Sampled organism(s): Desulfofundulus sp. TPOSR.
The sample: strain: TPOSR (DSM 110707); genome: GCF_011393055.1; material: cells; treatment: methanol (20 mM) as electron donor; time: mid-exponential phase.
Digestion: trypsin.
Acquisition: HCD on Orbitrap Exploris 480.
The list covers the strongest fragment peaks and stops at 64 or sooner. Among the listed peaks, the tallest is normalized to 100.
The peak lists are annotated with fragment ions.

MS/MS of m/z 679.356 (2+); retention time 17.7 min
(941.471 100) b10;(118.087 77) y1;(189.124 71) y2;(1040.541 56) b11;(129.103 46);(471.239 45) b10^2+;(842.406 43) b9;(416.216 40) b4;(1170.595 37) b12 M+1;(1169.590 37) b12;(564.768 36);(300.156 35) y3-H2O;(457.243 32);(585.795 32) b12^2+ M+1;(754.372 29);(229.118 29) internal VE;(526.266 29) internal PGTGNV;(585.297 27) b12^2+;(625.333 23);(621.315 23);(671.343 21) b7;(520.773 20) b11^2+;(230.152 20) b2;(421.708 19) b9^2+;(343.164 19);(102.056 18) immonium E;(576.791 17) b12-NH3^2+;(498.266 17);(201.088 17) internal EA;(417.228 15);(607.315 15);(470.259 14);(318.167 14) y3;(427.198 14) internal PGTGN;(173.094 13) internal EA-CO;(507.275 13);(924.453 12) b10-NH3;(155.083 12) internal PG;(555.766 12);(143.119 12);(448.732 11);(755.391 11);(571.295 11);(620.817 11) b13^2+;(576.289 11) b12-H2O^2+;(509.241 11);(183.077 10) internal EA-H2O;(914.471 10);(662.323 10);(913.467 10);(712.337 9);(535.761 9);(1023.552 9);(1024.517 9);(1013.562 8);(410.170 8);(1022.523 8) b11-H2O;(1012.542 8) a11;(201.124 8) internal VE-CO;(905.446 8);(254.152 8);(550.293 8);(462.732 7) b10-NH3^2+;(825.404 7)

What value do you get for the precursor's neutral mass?
With 1.00728 as the proton mass, (m/z − 1.00728) × 2 = 1356.697 Da.

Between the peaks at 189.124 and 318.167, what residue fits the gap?
The match is glutamate (E): gap 129.043, residue mass 129.043.

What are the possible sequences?
1. TKGEPGTGNVVEAV, probability 99%

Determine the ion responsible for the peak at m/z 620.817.
That peak, m/z 620.817, is b13^2+: the first 13 residues (TKGEPGTGNVVEA), charge 2+.

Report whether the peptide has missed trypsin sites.
n = 1; after K2.

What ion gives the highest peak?
The peak at m/z 941.471 is b10: the first 10 residues (TKGEPGTGNV), charge 1+.